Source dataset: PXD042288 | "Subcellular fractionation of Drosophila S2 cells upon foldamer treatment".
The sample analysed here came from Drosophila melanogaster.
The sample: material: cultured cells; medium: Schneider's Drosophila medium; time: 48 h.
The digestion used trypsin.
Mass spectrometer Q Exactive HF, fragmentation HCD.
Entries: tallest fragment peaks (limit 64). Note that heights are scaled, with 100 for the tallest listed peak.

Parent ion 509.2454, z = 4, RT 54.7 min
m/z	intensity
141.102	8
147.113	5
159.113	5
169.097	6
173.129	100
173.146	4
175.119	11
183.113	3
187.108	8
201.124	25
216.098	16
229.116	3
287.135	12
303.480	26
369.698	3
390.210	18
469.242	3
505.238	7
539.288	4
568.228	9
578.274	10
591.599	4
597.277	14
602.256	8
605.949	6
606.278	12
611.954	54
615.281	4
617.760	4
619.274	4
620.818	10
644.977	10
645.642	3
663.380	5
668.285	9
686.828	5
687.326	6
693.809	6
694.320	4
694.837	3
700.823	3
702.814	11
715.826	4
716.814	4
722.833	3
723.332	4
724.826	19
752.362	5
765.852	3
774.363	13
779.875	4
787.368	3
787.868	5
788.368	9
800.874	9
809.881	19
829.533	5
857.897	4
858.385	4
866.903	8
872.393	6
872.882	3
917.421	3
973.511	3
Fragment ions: nothing assigned
Sequences that fit: unassigned